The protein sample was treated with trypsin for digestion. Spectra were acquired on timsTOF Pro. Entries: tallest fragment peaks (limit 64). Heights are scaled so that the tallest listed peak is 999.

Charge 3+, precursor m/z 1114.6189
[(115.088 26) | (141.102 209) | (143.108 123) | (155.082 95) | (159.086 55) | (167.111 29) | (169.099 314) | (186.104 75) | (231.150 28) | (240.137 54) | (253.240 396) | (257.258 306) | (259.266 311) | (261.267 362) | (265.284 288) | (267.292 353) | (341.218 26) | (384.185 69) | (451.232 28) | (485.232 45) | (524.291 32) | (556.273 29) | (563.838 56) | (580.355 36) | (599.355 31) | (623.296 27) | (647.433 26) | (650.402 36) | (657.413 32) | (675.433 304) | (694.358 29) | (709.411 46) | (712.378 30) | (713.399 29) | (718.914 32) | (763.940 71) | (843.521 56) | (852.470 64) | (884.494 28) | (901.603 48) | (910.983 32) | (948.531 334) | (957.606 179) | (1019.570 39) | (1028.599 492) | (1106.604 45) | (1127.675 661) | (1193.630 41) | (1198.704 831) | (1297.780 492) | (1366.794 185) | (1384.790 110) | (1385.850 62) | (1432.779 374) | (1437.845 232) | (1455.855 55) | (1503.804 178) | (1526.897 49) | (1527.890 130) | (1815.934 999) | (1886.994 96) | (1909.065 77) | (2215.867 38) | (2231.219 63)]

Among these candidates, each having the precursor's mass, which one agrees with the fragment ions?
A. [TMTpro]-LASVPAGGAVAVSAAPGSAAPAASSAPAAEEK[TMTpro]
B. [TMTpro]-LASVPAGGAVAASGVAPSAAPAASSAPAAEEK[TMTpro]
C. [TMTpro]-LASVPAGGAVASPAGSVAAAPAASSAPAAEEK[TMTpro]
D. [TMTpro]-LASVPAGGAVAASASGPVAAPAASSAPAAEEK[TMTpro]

A, which is [TMTpro]-LASVPAGGAVAVSAAPGSAAPAASSAPAAEEK[TMTpro]. Matched b and y ions: 19 for A, 13 for B, 13 for C and 13 for D.

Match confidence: fairly high
Fragment ions:
- 580.355: y2
- 709.411: y3
- 948.531: y6
- 1019.570: y7
- 1106.604: y8
- 1193.630: y9
- 1432.779: y12
- 1503.804: y13
- 1815.934: y17
- 1886.994: y18
- 675.433: b4
- 843.521: b6
- 1028.599: b9
- 1127.675: b10
- 1198.704: b11
- 1297.780: b12
- 1384.790: b13
- 1455.855: b14
- 1526.897: b15
- 657.413: b4-H2O
- 1366.794: b13-H2O
- 1437.845: b14-H2O
- 141.102: internal-PA-CO
- 155.082: internal-PG
- 169.099: internal-PA
- 341.218: internal-AVAV
- 384.185: internal-PGSAA
- 485.232: internal-PAASSA